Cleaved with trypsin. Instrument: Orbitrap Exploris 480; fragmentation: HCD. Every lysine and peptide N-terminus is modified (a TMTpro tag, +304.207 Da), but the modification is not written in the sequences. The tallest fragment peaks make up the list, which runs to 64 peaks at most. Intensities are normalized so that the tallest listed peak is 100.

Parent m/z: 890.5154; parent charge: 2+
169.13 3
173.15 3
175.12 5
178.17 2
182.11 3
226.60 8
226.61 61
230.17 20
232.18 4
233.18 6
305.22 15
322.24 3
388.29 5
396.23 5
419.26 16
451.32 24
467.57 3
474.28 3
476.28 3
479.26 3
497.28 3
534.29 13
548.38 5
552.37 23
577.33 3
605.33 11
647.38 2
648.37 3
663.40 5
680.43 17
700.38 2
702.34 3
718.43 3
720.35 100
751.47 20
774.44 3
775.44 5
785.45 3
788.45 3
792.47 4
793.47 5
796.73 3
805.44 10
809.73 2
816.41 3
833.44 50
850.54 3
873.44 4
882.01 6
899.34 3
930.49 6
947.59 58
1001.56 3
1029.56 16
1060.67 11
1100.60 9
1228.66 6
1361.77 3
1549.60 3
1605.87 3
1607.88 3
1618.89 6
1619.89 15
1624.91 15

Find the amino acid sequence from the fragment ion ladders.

Neutral precursor mass: 1779.016 Da, from m/z 890.5154 at charge 2+.

From a start of water plus a proton (19.018), the y ions read from the C-terminal end:
y1 451.32: +432.30 = K(+304.21)
y2 552.37: +101.05 = T
y3 680.43: +128.06 = Q
y4 751.47: +71.04 = A
y5 850.54: +99.07 = V
y6 947.59: +97.05 = P
y7 1060.67: +113.08 = L/I
y 1361.77: +301.10 = a gap that fits D + W (order open)
Step from the final y ion to the whole peptide (MH+): 418.25 = N with the terminal +304.21

Reading the b ions from the N-terminus, with a proton (1.007) as the start:
b1 419.26: +418.25 = N with the terminal +304.21
b2 476.28: +57.02 = G
b3 605.33: +129.05 = E
b4 720.35: +115.02 = D
b5 833.44: +113.09 = L/I
b6 930.49: +97.05 = P
b7 1029.56: +99.07 = V
b8 1100.60: +71.04 = A
b9 1228.66: +128.06 = Q
The gap from the last b ion to the whole peptide (MH+, less water) is 533.35, which corresponds to a gap that fits K(+304.21) + T (order open)

The peptide matched here is NGEDIPVAQTK; its mass is calculated as 1779.002 Da. The steps do not tell L from I, so the letters chosen there are not shown by the ladders.

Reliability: high
Explained peaks: tag ion at 305.22 | internal PVAQ at 396.23 | b1 at 419.26 | y1 at 451.32 | b2 at 476.28 | internal PVAQT at 497.28 | y2 at 552.37 | a3 at 577.33 | b3 at 605.33 | y3-NH3 at 663.40 | y3 at 680.43 | b4-H2O at 702.34 | b4 at 720.35 | y4 at 751.47 | a5 at 805.44 | b5-NH3 at 816.41 | b5 at 833.44 | y5 at 850.54 | prec-NH3(2+) at 882.01 | b6 at 930.49 | y6 at 947.59 | a7 at 1001.56 | b7 at 1029.56 | y7 at 1060.67 | b8 at 1100.60 | b9 at 1228.66 | y10 at 1361.77